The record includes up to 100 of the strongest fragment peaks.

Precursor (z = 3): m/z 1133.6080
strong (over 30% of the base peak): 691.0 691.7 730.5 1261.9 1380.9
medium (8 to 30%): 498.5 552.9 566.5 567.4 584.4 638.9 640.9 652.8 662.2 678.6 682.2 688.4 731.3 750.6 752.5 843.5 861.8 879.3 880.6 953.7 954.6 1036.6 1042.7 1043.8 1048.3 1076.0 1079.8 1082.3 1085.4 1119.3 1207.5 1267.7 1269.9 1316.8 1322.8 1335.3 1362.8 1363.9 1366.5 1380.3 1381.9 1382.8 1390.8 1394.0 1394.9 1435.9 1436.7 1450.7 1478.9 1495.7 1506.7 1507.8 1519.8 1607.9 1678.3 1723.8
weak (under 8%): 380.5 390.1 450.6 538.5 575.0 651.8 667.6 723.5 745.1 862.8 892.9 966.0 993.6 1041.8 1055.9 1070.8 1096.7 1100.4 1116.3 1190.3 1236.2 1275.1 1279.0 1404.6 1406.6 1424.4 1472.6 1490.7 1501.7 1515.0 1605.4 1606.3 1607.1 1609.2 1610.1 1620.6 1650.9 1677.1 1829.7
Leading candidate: VGTLEIHQSELDLAVANLDPQLAQLPDDQKK
Reliability: almost certain
Formula: C148H244N40O51
Theoretical neutral mass: 3397.7729 Da
Mass error: +8.6 ppm
Matched intensity: 37%
Cleavages seen: 13 of 30
Measured neutral mass: 3397.802 Da
Residues whose order the peaks leave open: V1-T3, Q8-L11, A14-A16, N17-D19, P20-L22, A23-Q24, P26-K31
Matched peaks: 662.2 b12²⁺, 691.0 y12²⁺, 730.5 y6, 750.6 b7, 843.5 y7, 953.7 y8-H2O, 1042.7 y9, 1043.8 y9 isotope, 1048.3 y28³⁺, 1096.7 y20²⁺, 1269.9 b24-H2O²⁺, 1279.0 b24²⁺, 1322.8 b12, 1335.3 b25²⁺, 1362.8 y12-H2O, 1380.9 y12, 1381.9 y12 isotope, 1394.0 y25²⁺, 1435.9 b13, 1450.7 y26²⁺, 1478.9 a14 or y13-NH3, 1515.0 y27²⁺, 1677.1 b16

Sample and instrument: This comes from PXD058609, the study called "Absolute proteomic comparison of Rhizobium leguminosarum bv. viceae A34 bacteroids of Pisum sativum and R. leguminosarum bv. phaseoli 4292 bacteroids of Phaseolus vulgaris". Conditions of this sample: material: root nodule bacteroids. Proteins were proteolysed with trypsin. Fragmentation: CID; instrument: LTQ Orbitrap. Fragment masses are of low resolution, good to about 0.5 m/z.